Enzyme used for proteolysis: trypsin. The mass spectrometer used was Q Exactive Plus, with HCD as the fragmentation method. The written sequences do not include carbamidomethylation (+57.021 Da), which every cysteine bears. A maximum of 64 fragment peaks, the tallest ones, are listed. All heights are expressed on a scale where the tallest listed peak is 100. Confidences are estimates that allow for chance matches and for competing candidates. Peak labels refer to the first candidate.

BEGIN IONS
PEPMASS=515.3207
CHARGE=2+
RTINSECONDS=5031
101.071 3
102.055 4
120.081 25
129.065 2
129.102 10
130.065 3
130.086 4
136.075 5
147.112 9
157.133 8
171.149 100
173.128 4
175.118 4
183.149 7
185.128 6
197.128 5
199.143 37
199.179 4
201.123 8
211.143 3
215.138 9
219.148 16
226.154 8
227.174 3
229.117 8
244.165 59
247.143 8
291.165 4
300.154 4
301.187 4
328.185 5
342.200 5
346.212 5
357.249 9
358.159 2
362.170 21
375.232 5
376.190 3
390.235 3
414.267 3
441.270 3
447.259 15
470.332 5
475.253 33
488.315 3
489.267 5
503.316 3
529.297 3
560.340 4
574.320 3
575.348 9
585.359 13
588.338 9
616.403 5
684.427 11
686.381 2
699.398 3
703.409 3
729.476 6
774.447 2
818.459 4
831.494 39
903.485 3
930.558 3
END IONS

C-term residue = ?
K = lysine.

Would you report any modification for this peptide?
None.

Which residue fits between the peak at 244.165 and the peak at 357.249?
Measured gap 113.084 versus residue mass 113.084: a match to leucine or isoleucine (L/I).

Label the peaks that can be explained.
120.081	Imm-F
129.102	y1-H2O
130.086	y1-NH3
147.112	y1
171.149	a2
183.149	internal-IP-CO
199.143	b2
199.179	internal-II-CO
201.123	internal-DI-CO
211.143	internal-IP
219.148	internal-VF-CO
226.154	y2-H2O
227.174	internal-II
229.117	internal-DI
244.165	y2
247.143	internal-VF
328.185	internal-VDI
342.200	internal-DII
346.212	b3
357.249	y3
362.170	internal-FVD
441.270	internal-VDII
470.332	y4
475.253	internal-FVDI
585.359	y5
684.427	y6
831.494	y7
930.558	y8

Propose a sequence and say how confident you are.
VVFVDIIPK [99%]